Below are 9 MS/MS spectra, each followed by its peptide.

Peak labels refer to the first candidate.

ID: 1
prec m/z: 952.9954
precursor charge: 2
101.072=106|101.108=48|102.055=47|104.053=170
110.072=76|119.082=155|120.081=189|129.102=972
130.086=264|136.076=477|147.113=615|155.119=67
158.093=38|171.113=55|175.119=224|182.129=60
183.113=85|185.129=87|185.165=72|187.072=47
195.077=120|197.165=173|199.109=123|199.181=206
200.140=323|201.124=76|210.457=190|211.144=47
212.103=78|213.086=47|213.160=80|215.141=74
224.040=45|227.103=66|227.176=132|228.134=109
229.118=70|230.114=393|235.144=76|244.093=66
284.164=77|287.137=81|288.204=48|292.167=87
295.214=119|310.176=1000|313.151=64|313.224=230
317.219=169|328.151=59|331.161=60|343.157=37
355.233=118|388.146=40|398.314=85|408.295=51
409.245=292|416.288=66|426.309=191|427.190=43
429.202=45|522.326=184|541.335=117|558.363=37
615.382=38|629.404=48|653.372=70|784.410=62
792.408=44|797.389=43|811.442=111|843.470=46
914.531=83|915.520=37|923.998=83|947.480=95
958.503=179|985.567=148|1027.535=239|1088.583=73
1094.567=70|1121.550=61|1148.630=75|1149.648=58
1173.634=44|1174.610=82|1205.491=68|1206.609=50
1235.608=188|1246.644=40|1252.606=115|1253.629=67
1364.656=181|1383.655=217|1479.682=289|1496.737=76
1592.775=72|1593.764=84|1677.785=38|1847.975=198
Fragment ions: 147.113 y1; 310.176 y2; 409.245 y3; 522.326 y4; 653.372 y5; 811.442 y7; 958.503 y8; 1121.550 y9; 1235.608 y10; 1364.656 y11; 1479.682 y12; 1592.775 y13; 200.140 b2; 313.224 b3; 426.309 b4; 541.335 b5; 784.410 b7; 947.480 b8; 1094.567 b9; 1252.606 b11; 1383.655 b12; 1496.737 b13; 129.102 y1-H2O; 130.086 y1-NH3; 292.167 y2-H2O; 182.129 b2-H2O; 183.113 b2-NH3; 295.214 b3-H2O; 408.295 b4-H2O; 101.108 a1; 398.314 a4; 185.129 int(AL); 185.165 int(LV-CO); 199.181 int(LL-CO); 201.124 int(LD-CO); 213.160 int(LV); 227.176 int(LL); 229.118 int(LD); 244.093 int(EN); 102.055 Imm-E; 104.053 Imm-M; 120.081 Imm-F; 136.076 Imm-Y
Assignment: KALLDENYFGTMLVYK
Match confidence: 99%
Modified residues: none
Error: +0.5 ppm
Matched intensity: 62%
Precursor neutral mass: 1903.976 Da

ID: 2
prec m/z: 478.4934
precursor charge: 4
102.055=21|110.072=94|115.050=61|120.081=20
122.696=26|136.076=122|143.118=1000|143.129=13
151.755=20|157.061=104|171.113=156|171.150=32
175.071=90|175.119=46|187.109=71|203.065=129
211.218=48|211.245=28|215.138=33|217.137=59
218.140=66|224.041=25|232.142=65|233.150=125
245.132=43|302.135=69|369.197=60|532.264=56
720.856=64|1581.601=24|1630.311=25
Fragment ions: 175.119 y1; 232.142 y2; 369.197 y3; 532.264 y4; 171.113 b2; 143.118 a2; 115.050 int(GG); 175.071 int(SD-CO); 203.065 int(SD); 302.135 int(SDV); 110.072 Imm-H; 120.081 Imm-F; 136.076 Imm-Y
Assignment: GISDVVFDRGGYLYHGR
Match confidence: 90%
Modified residues: none
Error: +0.5 ppm
Matched intensity: 70%
Precursor neutral mass: 1909.944 Da

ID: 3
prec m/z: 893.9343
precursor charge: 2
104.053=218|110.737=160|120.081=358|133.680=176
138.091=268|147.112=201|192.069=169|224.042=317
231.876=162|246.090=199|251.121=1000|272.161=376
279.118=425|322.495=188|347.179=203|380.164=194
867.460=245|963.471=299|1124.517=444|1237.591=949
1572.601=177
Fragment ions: 147.112 y1; 1124.517 y10; 1237.591 y11; 279.118 b2; 380.164 b3; 347.179 y3-H2O; 251.121 a2; 272.161 int(TGI); 104.053 Imm-M; 120.081 Imm-F
Assignment: MFTGIIEETGTIESMK
Match confidence: 90%
Modified residues: none
Error: +0.7 ppm
Matched intensity: 65%
Precursor neutral mass: 1785.854 Da

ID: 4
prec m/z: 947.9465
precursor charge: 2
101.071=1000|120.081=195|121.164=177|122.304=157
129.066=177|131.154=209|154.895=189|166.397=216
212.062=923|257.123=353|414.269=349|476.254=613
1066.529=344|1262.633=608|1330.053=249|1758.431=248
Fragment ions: 476.254 y4; 1066.529 y9; 1262.633 y11; 129.066 b2; 257.123 b3; 101.071 a2; 120.081 Imm-F
Assignment: AGQSSSDPVSEIFNPTMK
Match confidence: 90%
Modified residues: none
Error: +0.3 ppm
Matched intensity: 55%
Precursor neutral mass: 1893.878 Da

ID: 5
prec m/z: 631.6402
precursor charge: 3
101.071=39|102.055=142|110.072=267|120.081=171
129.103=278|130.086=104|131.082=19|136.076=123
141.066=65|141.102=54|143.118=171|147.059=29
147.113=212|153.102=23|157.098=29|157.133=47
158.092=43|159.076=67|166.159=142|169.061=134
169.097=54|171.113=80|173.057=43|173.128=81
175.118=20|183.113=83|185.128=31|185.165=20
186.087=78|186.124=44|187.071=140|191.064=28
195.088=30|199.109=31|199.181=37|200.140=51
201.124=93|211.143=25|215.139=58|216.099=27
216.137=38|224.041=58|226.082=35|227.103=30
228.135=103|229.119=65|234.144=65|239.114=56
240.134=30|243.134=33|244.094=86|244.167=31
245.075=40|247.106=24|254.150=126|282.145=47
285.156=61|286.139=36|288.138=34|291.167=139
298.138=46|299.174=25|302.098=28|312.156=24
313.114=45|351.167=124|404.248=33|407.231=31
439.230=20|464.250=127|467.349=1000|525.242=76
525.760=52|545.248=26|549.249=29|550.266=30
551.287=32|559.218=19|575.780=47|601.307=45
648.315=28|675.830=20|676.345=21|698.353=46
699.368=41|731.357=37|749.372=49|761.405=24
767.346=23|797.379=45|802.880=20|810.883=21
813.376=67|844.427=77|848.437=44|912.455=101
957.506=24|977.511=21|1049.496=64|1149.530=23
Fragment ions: 147.113 y1; 234.144 y2; 291.167 y3; 404.248 y4; 551.287 y5; 698.353 y6; 813.376 y7; 912.455 y8; 1049.496 y9; 575.780 y10++; 675.830 y12++; 797.379 y14++; 187.071 b2; 129.103 y1-H2O; 130.086 y1-NH3; 216.137 y2-H2O; 731.357 y13-H2O++; 169.061 b2-H2O; 282.145 b3-H2O; 102.055 a1; 159.076 a2; 285.156 int(GLN); 439.230 int(SITH); 110.072 Imm-H; 120.081 Imm-F
Assignment: EGLNESITHVDFM[Oxidation]IGSK
Match confidence: 99%
Modified residues: oxidation on M13
Error: +0.1 ppm
Matched intensity: 34%
Precursor neutral mass: 1891.899 Da

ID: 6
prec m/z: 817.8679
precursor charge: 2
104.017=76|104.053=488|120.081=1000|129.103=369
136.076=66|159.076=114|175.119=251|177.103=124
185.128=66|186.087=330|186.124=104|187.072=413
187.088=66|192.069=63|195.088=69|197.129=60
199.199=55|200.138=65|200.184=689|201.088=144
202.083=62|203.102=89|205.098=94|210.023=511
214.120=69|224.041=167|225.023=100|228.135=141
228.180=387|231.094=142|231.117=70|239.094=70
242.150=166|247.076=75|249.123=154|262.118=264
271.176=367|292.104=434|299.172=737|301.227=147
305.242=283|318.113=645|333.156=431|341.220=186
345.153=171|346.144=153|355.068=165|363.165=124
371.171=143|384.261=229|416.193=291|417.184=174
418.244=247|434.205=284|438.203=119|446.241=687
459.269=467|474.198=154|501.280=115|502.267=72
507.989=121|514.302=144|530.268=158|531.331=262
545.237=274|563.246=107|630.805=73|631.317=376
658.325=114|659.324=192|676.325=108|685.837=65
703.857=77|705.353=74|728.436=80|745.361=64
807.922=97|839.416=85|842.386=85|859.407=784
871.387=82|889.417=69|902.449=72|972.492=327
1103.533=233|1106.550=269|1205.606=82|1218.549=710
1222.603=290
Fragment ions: 175.119 y1; 631.317 y6; 745.361 y7; 859.407 y8; 972.492 y9; 1103.533 y10; 1218.549 y11; 659.324 y12++; 187.072 b2; 318.113 b3; 417.184 b4; 842.386 y8-NH3; 159.076 a2; 346.144 int(MVD); 104.053 Imm-M
Assignment: GEMVDMINNGNGEVR
Match confidence: 99%
Modified residues: none
Error: +1.5 ppm
Matched intensity: 26%
Precursor neutral mass: 1633.721 Da

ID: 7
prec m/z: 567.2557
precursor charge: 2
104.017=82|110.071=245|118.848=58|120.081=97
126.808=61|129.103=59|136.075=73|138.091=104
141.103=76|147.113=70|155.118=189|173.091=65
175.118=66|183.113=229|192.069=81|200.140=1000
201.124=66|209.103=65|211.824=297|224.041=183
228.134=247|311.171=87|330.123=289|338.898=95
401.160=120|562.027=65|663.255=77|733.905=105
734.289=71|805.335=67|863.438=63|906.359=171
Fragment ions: 330.123 y2; 401.160 y3; 663.255 y5; 734.289 y6; 805.335 y7; 228.134 b2; 311.171 b3-H2O; 200.140 a2; 173.091 int(TA); 209.103 int(AH); 110.071 Imm-H; 120.081 Imm-F
Assignment: NLTAAFDAHC[+71.0371]
Match confidence: 90%
Precursor neutral mass: 1132.497 Da

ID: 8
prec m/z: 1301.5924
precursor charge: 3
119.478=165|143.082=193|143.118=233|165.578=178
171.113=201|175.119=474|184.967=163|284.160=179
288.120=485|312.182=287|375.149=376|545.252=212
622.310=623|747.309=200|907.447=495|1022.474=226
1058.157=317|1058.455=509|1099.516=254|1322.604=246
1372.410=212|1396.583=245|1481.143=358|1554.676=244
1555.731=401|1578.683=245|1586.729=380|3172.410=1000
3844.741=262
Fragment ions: 175.119 y1; 312.182 y2; 622.310 y4; 907.447 y7; 1022.474 y8; 1322.604 y10; 1099.516 y18++; 1481.143 y25++; 3172.410 y27; 1586.729 y27++; 171.113 b2; 545.252 b6; 143.118 a2; 284.160 int(VSP); 288.120 int(TAD); 375.149 int(STAD)
Assignment: GLSTADVSPNGIM[Oxidation]SPFDESMTSLNLYHDGIDFYHR
Match confidence: 85%
Modified residues: oxidation on M13
Error: -0.3 ppm
Matched intensity: 64%
Precursor neutral mass: 3901.755 Da

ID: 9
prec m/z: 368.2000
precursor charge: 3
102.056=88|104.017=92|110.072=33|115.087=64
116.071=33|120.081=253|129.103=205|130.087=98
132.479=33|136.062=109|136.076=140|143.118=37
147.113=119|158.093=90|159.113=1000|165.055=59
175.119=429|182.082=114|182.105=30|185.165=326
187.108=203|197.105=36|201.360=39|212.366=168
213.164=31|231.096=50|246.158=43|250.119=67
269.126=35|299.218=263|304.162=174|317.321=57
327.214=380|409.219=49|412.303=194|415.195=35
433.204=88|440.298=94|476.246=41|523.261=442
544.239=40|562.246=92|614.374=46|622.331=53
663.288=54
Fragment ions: 175.119 y1; 304.162 y2; 433.204 y3; 562.246 y4; 663.288 y5; 327.214 b3; 440.298 b4; 158.093 y1-NH3; 415.195 y3-H2O; 544.239 y4-H2O; 197.105 b2-NH3; 299.218 a3; 412.303 a4; 102.056 Imm-E
Assignment: RGLITEEER
Match confidence: 99%
Modified residues: none
Error: +0.3 ppm
Matched intensity: 34%
Precursor neutral mass: 1101.578 Da

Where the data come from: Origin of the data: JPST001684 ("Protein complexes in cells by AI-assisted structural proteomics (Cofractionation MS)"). The sample was taken from Bacillus subtilis subsp. subtilis str. 168. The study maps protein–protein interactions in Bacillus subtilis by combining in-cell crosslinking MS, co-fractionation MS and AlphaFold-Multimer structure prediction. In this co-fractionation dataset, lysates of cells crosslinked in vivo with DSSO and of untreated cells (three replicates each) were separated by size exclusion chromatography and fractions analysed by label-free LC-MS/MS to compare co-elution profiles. Digestion: trypsin. The data come from Q Exactive.